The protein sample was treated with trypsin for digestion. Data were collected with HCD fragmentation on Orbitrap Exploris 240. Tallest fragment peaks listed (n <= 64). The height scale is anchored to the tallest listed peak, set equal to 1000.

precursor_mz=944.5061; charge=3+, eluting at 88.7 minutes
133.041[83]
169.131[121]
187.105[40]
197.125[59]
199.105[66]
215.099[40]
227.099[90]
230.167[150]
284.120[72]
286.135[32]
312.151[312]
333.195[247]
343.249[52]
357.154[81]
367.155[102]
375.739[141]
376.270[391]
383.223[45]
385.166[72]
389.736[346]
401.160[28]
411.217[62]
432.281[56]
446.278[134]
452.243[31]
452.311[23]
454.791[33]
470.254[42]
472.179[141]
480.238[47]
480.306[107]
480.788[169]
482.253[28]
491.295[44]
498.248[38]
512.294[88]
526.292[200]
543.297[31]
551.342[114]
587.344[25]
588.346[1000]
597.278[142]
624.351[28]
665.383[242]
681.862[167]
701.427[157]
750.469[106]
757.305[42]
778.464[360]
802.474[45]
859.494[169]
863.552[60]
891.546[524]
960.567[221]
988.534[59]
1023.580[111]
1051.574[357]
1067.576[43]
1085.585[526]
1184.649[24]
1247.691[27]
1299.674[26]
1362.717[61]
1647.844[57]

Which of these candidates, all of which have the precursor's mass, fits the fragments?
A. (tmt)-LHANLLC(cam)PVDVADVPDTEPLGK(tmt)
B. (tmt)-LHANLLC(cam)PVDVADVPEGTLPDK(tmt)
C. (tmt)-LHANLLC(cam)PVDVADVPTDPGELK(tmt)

Candidate B. Matching the b and y ions to the spectrum gives 22 for A, 27 for B and 22 for C.

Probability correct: 0.99
Fragment matches: 376.270: y1; 491.295: y2; 588.346: y3; 701.427: y4; 802.474: y5; 859.494: y6; 988.534: y7; 1085.585: y8; 543.297: y8^2; 1184.649: y9; 1299.674: y10; 343.249: b1; 480.306: b2; 551.342: b3; 665.383: b4; 333.195: b4^2; 778.464: b5; 389.736: b5^2; 891.546: b6; 446.278: b6^2; 1051.574: b7; 526.292: b7^2; 1247.691: b9; 624.351: b9^2; 1362.717: b10; 681.862: b10^2; 1647.844: b13; 1067.576: y8-H2O; 452.311: a2; 750.469: a5; 863.552: a6; 1023.580: a7; 169.131: internal-PV-CO; 187.105: internal-VD-CO; 197.125: internal-PV; 199.105: internal-PE-CO; 215.099: internal-VD; 227.099: internal-PE; 284.120: internal-PEG; 286.135: internal-DVA; 312.151: internal-PVD; 357.154: internal-C(cam)PV; 385.166: internal-PEGT; 401.160: internal-DVAD; 411.217: internal-PVDV; 472.179: internal-C(cam)PVD; 482.253: internal-PVDVA; 498.248: internal-PEGTL; 597.278: internal-PVDVAD; 133.041: immonium C(cam); 230.167: cleaved tag